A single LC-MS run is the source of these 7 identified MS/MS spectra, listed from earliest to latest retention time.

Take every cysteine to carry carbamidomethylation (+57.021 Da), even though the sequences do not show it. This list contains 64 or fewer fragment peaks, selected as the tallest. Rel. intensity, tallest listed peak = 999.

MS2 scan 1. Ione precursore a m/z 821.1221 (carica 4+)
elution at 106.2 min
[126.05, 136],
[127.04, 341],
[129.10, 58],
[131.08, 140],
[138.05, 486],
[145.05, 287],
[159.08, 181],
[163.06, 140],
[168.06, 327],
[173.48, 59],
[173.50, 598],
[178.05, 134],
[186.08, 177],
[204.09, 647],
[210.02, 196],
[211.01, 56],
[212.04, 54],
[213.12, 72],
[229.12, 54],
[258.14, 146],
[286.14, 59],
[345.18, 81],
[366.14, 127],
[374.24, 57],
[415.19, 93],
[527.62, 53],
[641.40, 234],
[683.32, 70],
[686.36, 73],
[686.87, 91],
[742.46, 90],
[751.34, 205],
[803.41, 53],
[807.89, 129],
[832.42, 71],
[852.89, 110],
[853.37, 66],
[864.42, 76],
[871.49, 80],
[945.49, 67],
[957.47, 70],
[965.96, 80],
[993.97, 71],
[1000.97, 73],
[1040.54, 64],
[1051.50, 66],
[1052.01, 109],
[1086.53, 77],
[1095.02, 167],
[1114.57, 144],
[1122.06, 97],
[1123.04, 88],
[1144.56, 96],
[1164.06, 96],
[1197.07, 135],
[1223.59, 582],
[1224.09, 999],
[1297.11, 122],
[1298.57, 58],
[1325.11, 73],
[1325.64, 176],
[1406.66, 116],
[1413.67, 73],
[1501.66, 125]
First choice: SAVSTSWLLPYNHTWSHEK plus an N-glycan near 1038 Da; its composition is open [probable, 90%]
Ions assigned:
[126.05, 136] (unassigned),
[127.04, 341] (unassigned),
[129.10, 58] (y1-H2O),
[131.08, 140] (a2),
[138.05, 486] (HexNAc fragment),
[145.05, 287] (unassigned),
[159.08, 181] (b2),
[163.06, 140] (unassigned),
[168.06, 327] (HexNAc-2H2O),
[173.48, 59] (unassigned),
[173.50, 598] (unassigned),
[178.05, 134] (unassigned),
[186.08, 177] (HexNAc-H2O),
[204.09, 647] (HexNAc),
[210.02, 196] (unassigned),
[211.01, 56] (unassigned),
[212.04, 54] (unassigned),
[213.12, 72] (unassigned),
[229.12, 54] (unassigned),
[258.14, 146] (b3),
[286.14, 59] (unassigned),
[345.18, 81] (b4),
[366.14, 127] (HexHexNAc),
[374.24, 57] (unassigned),
[415.19, 93] (unassigned),
[527.62, 53] (unassigned),
[641.40, 234] (unassigned),
[683.32, 70] (unassigned),
[686.36, 73] (unassigned),
[686.87, 91] (unassigned),
[742.46, 90] (unassigned),
[751.34, 205] (unassigned),
[803.41, 53] (unassigned),
[807.89, 129] (unassigned),
[832.42, 71] (b8),
[852.89, 110] (unassigned),
[853.37, 66] (unassigned),
[864.42, 76] (unassigned),
[871.49, 80] (unassigned),
[945.49, 67] (b9),
[957.47, 70] (unassigned),
[965.96, 80] (unassigned),
[993.97, 71] (unassigned),
[1000.97, 73] (unassigned),
[1040.54, 64] (unassigned),
[1051.50, 66] (unassigned),
[1052.01, 109] (unassigned),
[1086.53, 77] (unassigned),
[1095.02, 167] (unassigned),
[1114.57, 144] (unassigned),
[1122.06, 97] (Y0^2+),
[1123.04, 88] (unassigned),
[1144.56, 96] (unassigned),
[1164.06, 96] (unassigned),
[1197.07, 135] (unassigned),
[1223.59, 582] (Y1^2+),
[1224.09, 999] (Y1^2+ isotope),
[1297.11, 122] (unassigned),
[1298.57, 58] (y10),
[1325.11, 73] (Y2^2+),
[1325.64, 176] (unassigned),
[1406.66, 116] (unassigned),
[1413.67, 73] (unassigned),
[1501.66, 125] (unassigned)

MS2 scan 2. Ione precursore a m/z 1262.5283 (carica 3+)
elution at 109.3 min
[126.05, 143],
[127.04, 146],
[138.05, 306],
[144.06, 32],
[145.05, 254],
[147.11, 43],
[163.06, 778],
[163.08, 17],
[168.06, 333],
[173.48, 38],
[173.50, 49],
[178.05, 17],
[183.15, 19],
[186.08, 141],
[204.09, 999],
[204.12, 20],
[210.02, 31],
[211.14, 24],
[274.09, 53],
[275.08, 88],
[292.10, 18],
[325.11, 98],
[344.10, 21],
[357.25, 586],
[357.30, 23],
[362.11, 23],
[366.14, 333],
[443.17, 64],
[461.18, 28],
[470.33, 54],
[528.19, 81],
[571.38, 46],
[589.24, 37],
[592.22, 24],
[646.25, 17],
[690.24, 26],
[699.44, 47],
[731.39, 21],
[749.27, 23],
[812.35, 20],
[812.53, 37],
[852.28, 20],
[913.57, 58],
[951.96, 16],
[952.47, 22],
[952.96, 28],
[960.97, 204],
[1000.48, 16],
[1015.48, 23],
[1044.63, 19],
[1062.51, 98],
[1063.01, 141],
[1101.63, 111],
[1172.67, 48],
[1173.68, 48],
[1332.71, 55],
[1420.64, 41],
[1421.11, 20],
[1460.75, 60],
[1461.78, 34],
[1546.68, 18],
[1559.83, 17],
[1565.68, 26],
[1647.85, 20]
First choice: NCSVQCAGMTLQTIPLK with an N-glycan of about 1865 Da, composition not settled [probable, 90%]
Ions assigned:
[126.05, 143] (unassigned),
[127.04, 146] (unassigned),
[138.05, 306] (HexNAc fragment),
[144.06, 32] (HexNAc fragment),
[145.05, 254] (unassigned),
[147.11, 43] (y1),
[163.06, 778] (unassigned),
[163.08, 17] (unassigned),
[168.06, 333] (HexNAc-2H2O),
[173.48, 38] (unassigned),
[173.50, 49] (unassigned),
[178.05, 17] (unassigned),
[183.15, 19] (IP-CO internal),
[186.08, 141] (HexNAc-H2O),
[204.09, 999] (HexNAc),
[204.12, 20] (unassigned),
[210.02, 31] (unassigned),
[211.14, 24] (IP internal),
[274.09, 53] (unassigned),
[275.08, 88] (b2),
[292.10, 18] (unassigned),
[325.11, 98] (unassigned),
[344.10, 21] (b3-H2O),
[357.25, 586] (y3),
[357.30, 23] (unassigned),
[362.11, 23] (b3),
[366.14, 333] (HexHexNAc),
[443.17, 64] (b4-H2O),
[461.18, 28] (b4),
[470.33, 54] (y4),
[528.19, 81] (Hex2HexNAc),
[571.38, 46] (y5),
[589.24, 37] (b5),
[592.22, 24] (unassigned),
[646.25, 17] (unassigned),
[690.24, 26] (unassigned),
[699.44, 47] (y6),
[731.39, 21] (unassigned),
[749.27, 23] (b6),
[812.35, 20] (unassigned),
[812.53, 37] (y7),
[852.28, 20] (unassigned),
[913.57, 58] (y8),
[951.96, 16] (unassigned),
[952.47, 22] (unassigned),
[952.96, 28] (unassigned),
[960.97, 204] (Y0^2+),
[1000.48, 16] (unassigned),
[1015.48, 23] (unassigned),
[1044.63, 19] (y9),
[1062.51, 98] (Y1^2+),
[1063.01, 141] (Y1^2+ isotope),
[1101.63, 111] (y10),
[1172.67, 48] (y11),
[1173.68, 48] (unassigned),
[1332.71, 55] (y12),
[1420.64, 41] (unassigned),
[1421.11, 20] (unassigned),
[1460.75, 60] (y13),
[1461.78, 34] (unassigned),
[1546.68, 18] (b14-H2O),
[1559.83, 17] (y14),
[1565.68, 26] (unassigned),
[1647.85, 20] (unassigned)

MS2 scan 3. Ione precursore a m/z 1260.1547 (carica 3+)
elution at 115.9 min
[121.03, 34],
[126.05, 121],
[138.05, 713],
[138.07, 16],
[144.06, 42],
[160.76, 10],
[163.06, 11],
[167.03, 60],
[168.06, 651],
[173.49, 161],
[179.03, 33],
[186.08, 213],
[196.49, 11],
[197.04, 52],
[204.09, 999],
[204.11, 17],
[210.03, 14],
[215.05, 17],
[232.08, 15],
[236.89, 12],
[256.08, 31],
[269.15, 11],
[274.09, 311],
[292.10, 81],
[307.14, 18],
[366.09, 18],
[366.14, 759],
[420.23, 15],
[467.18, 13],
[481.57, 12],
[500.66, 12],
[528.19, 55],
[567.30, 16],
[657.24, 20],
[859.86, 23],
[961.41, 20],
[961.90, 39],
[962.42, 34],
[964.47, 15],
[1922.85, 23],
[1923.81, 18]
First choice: TSYCNESFYFLCK, glycosylated (about 2060 Da of glycan, composition uncertain) [probable, 90%]
Ions assigned:
[121.03, 34] (unassigned),
[126.05, 121] (unassigned),
[138.05, 713] (HexNAc fragment),
[138.07, 16] (unassigned),
[144.06, 42] (HexNAc fragment),
[160.76, 10] (unassigned),
[163.06, 11] (unassigned),
[167.03, 60] (unassigned),
[168.06, 651] (HexNAc-2H2O),
[173.49, 161] (unassigned),
[179.03, 33] (unassigned),
[186.08, 213] (HexNAc-H2O),
[196.49, 11] (unassigned),
[197.04, 52] (unassigned),
[204.09, 999] (HexNAc),
[204.11, 17] (unassigned),
[210.03, 14] (unassigned),
[215.05, 17] (unassigned),
[232.08, 15] (unassigned),
[236.89, 12] (unassigned),
[256.08, 31] (unassigned),
[269.15, 11] (unassigned),
[274.09, 311] (NeuAc-H2O),
[292.10, 81] (NeuAc),
[307.14, 18] (y2),
[366.09, 18] (unassigned),
[366.14, 759] (HexHexNAc),
[420.23, 15] (y3),
[467.18, 13] (unassigned),
[481.57, 12] (unassigned),
[500.66, 12] (unassigned),
[528.19, 55] (Hex2HexNAc),
[567.30, 16] (y4),
[657.24, 20] (HexHexNAcNeuAc),
[859.86, 23] (Y0^2+),
[961.41, 20] (Y1^2+),
[961.90, 39] (Y1^2+ isotope),
[962.42, 34] (unassigned),
[964.47, 15] (y7),
[1922.85, 23] (unassigned),
[1923.81, 18] (unassigned)

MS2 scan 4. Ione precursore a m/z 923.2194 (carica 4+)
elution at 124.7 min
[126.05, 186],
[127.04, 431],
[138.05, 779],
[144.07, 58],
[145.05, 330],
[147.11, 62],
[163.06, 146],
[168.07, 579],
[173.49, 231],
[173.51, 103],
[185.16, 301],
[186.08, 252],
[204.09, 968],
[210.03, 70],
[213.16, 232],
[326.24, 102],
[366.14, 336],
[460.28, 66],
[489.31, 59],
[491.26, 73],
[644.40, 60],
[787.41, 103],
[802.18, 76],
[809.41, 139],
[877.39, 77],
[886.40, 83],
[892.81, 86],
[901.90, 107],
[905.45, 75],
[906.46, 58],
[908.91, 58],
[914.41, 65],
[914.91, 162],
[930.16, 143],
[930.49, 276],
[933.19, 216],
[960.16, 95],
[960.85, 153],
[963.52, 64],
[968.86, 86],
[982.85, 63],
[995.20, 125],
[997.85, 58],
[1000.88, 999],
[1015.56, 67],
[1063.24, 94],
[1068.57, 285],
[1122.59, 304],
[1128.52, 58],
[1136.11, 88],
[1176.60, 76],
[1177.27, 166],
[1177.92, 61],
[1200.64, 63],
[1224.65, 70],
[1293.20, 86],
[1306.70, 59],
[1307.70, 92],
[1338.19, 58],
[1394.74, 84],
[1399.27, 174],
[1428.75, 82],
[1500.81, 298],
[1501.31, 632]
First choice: LVLYLEHNLEKN[+892.3172]STKEEILAALEK [probable, 90%]
Error: +1.1 ppm
From protein: Prosaposin (Psap, Q61207)
Organism: Mus musculus
Ions assigned:
[126.05, 186] (unassigned),
[127.04, 431] (unassigned),
[138.05, 779] (HexNAc fragment),
[144.07, 58] (HexNAc fragment),
[145.05, 330] (unassigned),
[147.11, 62] (y1),
[163.06, 146] (unassigned),
[168.07, 579] (HexNAc-2H2O),
[173.49, 231] (unassigned),
[173.51, 103] (unassigned),
[185.16, 301] (a2),
[186.08, 252] (HexNAc-H2O),
[204.09, 968] (HexNAc),
[210.03, 70] (unassigned),
[213.16, 232] (b2),
[326.24, 102] (b3),
[366.14, 336] (HexHexNAc),
[460.28, 66] (y4),
[489.31, 59] (b4),
[491.26, 73] (unassigned),
[644.40, 60] (y6),
[787.41, 103] (unassigned),
[802.18, 76] (unassigned),
[809.41, 139] (unassigned),
[877.39, 77] (unassigned),
[886.40, 83] (unassigned),
[892.81, 86] (unassigned),
[901.90, 107] (unassigned),
[905.45, 75] (unassigned),
[906.46, 58] (unassigned),
[908.91, 58] (unassigned),
[914.41, 65] (unassigned),
[914.91, 162] (unassigned),
[930.16, 143] (unassigned),
[930.49, 276] (unassigned),
[933.19, 216] (Y0^3+),
[960.16, 95] (unassigned),
[960.85, 153] (unassigned),
[963.52, 64] (unassigned),
[968.86, 86] (unassigned),
[982.85, 63] (unassigned),
[995.20, 125] (unassigned),
[997.85, 58] (unassigned),
[1000.88, 999] (Y1^3+),
[1015.56, 67] (y9),
[1063.24, 94] (unassigned),
[1068.57, 285] (b18-H2O^2+),
[1122.59, 304] (Y3^3+),
[1128.52, 58] (unassigned),
[1136.11, 88] (unassigned),
[1176.60, 76] (Y4^3+),
[1177.27, 166] (unassigned),
[1177.92, 61] (unassigned),
[1200.64, 63] (unassigned),
[1224.65, 70] (b10),
[1293.20, 86] (y22^2+),
[1306.70, 59] (unassigned),
[1307.70, 92] (unassigned),
[1338.19, 58] (unassigned),
[1394.74, 84] (unassigned),
[1399.27, 174] (Y0^2+),
[1428.75, 82] (y13-NH3),
[1500.81, 298] (Y1^2+),
[1501.31, 632] (Y1^2+ isotope)

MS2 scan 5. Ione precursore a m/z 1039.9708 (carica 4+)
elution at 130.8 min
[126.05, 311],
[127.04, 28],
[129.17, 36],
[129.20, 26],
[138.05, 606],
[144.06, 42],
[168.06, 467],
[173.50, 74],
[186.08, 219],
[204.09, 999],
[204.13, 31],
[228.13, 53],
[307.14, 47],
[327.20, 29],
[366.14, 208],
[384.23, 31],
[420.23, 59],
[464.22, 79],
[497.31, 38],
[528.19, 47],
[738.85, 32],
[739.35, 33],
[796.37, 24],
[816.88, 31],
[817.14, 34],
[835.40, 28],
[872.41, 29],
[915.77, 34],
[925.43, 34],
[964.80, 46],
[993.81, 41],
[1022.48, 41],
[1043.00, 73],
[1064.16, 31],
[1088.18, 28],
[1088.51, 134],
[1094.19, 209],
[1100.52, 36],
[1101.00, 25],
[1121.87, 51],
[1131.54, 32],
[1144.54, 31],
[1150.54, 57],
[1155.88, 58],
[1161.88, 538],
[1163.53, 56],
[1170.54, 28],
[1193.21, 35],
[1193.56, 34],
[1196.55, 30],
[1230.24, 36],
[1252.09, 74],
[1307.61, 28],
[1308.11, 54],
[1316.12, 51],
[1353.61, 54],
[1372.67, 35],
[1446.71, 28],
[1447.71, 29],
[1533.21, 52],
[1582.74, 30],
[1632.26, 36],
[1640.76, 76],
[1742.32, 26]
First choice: TNSSFIQGFVDHVKEDCDRLGPGVSDICK carrying about 876 Da of N-glycan of unsettled composition [probable, 90%]
Ions assigned:
[126.05, 311] (unassigned),
[127.04, 28] (unassigned),
[129.17, 36] (unassigned),
[129.20, 26] (unassigned),
[138.05, 606] (HexNAc fragment),
[144.06, 42] (HexNAc fragment),
[168.06, 467] (HexNAc-2H2O),
[173.50, 74] (unassigned),
[186.08, 219] (HexNAc-H2O),
[204.09, 999] (HexNAc),
[204.13, 31] (unassigned),
[228.13, 53] (unassigned),
[307.14, 47] (y2),
[327.20, 29] (unassigned),
[366.14, 208] (HexHexNAc),
[384.23, 31] (unassigned),
[420.23, 59] (y3),
[464.22, 79] (unassigned),
[497.31, 38] (unassigned),
[528.19, 47] (Hex2HexNAc),
[738.85, 32] (y13^2+),
[739.35, 33] (y13^2+ isotope),
[796.37, 24] (y14^2+),
[816.88, 31] (unassigned),
[817.14, 34] (unassigned),
[835.40, 28] (b8),
[872.41, 29] (unassigned),
[915.77, 34] (unassigned),
[925.43, 34] (unassigned),
[964.80, 46] (unassigned),
[993.81, 41] (unassigned),
[1022.48, 41] (y27^3+),
[1043.00, 73] (y18^2+),
[1064.16, 31] (unassigned),
[1088.18, 28] (unassigned),
[1088.51, 134] (unassigned),
[1094.19, 209] (Y0^3+),
[1100.52, 36] (y19^2+),
[1101.00, 25] (unassigned),
[1121.87, 51] (unassigned),
[1131.54, 32] (unassigned),
[1144.54, 31] (unassigned),
[1150.54, 57] (unassigned),
[1155.88, 58] (unassigned),
[1161.88, 538] (Y1^3+),
[1163.53, 56] (unassigned),
[1170.54, 28] (unassigned),
[1193.21, 35] (unassigned),
[1193.56, 34] (unassigned),
[1196.55, 30] (b11),
[1230.24, 36] (unassigned),
[1252.09, 74] (b22^2+),
[1307.61, 28] (y23-NH3^2+),
[1308.11, 54] (y23-NH3^2+ isotope),
[1316.12, 51] (y23^2+),
[1353.61, 54] (unassigned),
[1372.67, 35] (y24^2+),
[1446.71, 28] (unassigned),
[1447.71, 29] (unassigned),
[1533.21, 52] (y27^2+),
[1582.74, 30] (unassigned),
[1632.26, 36] (unassigned),
[1640.76, 76] (Y0^2+),
[1742.32, 26] (Y1^2+)

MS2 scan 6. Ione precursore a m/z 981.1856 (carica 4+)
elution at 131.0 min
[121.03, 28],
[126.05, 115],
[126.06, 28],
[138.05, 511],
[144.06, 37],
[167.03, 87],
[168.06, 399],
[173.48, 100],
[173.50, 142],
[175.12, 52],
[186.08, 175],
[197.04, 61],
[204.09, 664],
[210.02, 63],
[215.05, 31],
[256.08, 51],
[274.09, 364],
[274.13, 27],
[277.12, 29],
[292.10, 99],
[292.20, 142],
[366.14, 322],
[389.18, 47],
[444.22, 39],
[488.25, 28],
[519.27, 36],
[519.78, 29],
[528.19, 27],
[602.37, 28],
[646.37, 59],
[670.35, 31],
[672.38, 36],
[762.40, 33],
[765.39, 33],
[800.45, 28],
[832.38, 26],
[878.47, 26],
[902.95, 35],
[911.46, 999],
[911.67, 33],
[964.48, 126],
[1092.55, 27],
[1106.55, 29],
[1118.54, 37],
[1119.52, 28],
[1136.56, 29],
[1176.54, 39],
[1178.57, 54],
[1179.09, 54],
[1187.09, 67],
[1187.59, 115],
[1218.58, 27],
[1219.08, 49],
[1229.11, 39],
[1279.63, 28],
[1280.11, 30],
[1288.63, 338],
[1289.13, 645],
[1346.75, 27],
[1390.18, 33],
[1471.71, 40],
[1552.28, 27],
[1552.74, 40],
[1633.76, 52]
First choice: TALVQEVHQN[+1548.5448]FSAWCSQVIR [probable, 90%]
Error: -0.3 ppm
From protein: Lysosomal alpha-mannosidase (Man2b1, O09159)
Organism: Mus musculus
Ions assigned:
[121.03, 28] (unassigned),
[126.05, 115] (unassigned),
[126.06, 28] (unassigned),
[138.05, 511] (HexNAc fragment),
[144.06, 37] (HexNAc fragment),
[167.03, 87] (unassigned),
[168.06, 399] (HexNAc-2H2O),
[173.48, 100] (unassigned),
[173.50, 142] (unassigned),
[175.12, 52] (y1),
[186.08, 175] (HexNAc-H2O),
[197.04, 61] (unassigned),
[204.09, 664] (HexNAc),
[210.02, 63] (unassigned),
[215.05, 31] (unassigned),
[256.08, 51] (unassigned),
[274.09, 364] (NeuAc-H2O),
[274.13, 27] (unassigned),
[277.12, 29] (unassigned),
[292.10, 99] (NeuAc),
[292.20, 142] (unassigned),
[366.14, 322] (HexHexNAc),
[389.18, 47] (unassigned),
[444.22, 39] (unassigned),
[488.25, 28] (unassigned),
[519.27, 36] (unassigned),
[519.78, 29] (unassigned),
[528.19, 27] (Hex2HexNAc),
[602.37, 28] (y5),
[646.37, 59] (unassigned),
[670.35, 31] (unassigned),
[672.38, 36] (unassigned),
[762.40, 33] (y6),
[765.39, 33] (unassigned),
[800.45, 28] (unassigned),
[832.38, 26] (unassigned),
[878.47, 26] (b8),
[902.95, 35] (unassigned),
[911.46, 999] (unassigned),
[911.67, 33] (unassigned),
[964.48, 126] (unassigned),
[1092.55, 27] (y18-NH3^2+),
[1106.55, 29] (y9),
[1118.54, 37] (unassigned),
[1119.52, 28] (unassigned),
[1136.56, 29] (y19^2+),
[1176.54, 39] (unassigned),
[1178.57, 54] (unassigned),
[1179.09, 54] (unassigned),
[1187.09, 67] (Y0^2+),
[1187.59, 115] (Y0^2+ isotope),
[1218.58, 27] (unassigned),
[1219.08, 49] (unassigned),
[1229.11, 39] (unassigned),
[1279.63, 28] (unassigned),
[1280.11, 30] (unassigned),
[1288.63, 338] (Y1^2+),
[1289.13, 645] (Y1^2+ isotope),
[1346.75, 27] (unassigned),
[1390.18, 33] (Y2^2+),
[1471.71, 40] (unassigned),
[1552.28, 27] (unassigned),
[1552.74, 40] (unassigned),
[1633.76, 52] (unassigned)

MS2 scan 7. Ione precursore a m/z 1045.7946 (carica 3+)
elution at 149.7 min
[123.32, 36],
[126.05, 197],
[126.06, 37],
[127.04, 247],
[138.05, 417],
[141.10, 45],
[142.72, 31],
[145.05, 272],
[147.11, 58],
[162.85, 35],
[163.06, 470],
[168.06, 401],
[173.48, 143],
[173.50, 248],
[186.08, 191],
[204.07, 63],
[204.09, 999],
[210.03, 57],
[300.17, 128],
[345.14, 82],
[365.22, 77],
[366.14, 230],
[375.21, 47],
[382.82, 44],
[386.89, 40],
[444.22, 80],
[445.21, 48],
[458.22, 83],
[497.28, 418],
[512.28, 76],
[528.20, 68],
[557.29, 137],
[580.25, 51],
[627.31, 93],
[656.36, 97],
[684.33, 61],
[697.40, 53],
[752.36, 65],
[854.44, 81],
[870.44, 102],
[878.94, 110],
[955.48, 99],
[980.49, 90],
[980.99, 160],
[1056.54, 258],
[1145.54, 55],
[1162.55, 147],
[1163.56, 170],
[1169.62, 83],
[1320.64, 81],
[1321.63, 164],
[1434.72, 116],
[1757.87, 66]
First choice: LWSSN[+1378.4757]LTTNIDFAFK [probable, 90%]
Error: +1.0 ppm
From protein: Beta-hexosaminidase subunit alpha (Hexa, P29416)
Organism: Mus musculus
Ions assigned:
[123.32, 36] (unassigned),
[126.05, 197] (unassigned),
[126.06, 37] (unassigned),
[127.04, 247] (unassigned),
[138.05, 417] (HexNAc fragment),
[141.10, 45] (unassigned),
[142.72, 31] (unassigned),
[145.05, 272] (unassigned),
[147.11, 58] (y1),
[162.85, 35] (unassigned),
[163.06, 470] (unassigned),
[168.06, 401] (HexNAc-2H2O),
[173.48, 143] (unassigned),
[173.50, 248] (unassigned),
[186.08, 191] (HexNAc-H2O),
[204.07, 63] (unassigned),
[204.09, 999] (HexNAc),
[210.03, 57] (unassigned),
[300.17, 128] (b2),
[345.14, 82] (unassigned),
[365.22, 77] (y3),
[366.14, 230] (HexHexNAc),
[375.21, 47] (unassigned),
[382.82, 44] (unassigned),
[386.89, 40] (unassigned),
[444.22, 80] (unassigned),
[445.21, 48] (unassigned),
[458.22, 83] (unassigned),
[497.28, 418] (unassigned),
[512.28, 76] (y4),
[528.20, 68] (Hex2HexNAc),
[557.29, 137] (unassigned),
[580.25, 51] (unassigned),
[627.31, 93] (y5),
[656.36, 97] (unassigned),
[684.33, 61] (b6-NH3),
[697.40, 53] (unassigned),
[752.36, 65] (unassigned),
[854.44, 81] (y7),
[870.44, 102] (unassigned),
[878.94, 110] (Y0^2+),
[955.48, 99] (y8),
[980.49, 90] (Y1^2+),
[980.99, 160] (Y1^2+ isotope),
[1056.54, 258] (y9),
[1145.54, 55] (unassigned),
[1162.55, 147] (unassigned),
[1163.56, 170] (unassigned),
[1169.62, 83] (y10),
[1320.64, 81] (unassigned),
[1321.63, 164] (unassigned),
[1434.72, 116] (unassigned),
[1757.87, 66] (unassigned)

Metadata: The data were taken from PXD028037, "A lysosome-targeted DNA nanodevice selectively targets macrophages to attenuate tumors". Derived from Mus musculus. Digestion of the proteins employed trypsin. Instrument = Orbitrap Fusion Lumos; fragmentation = HCD.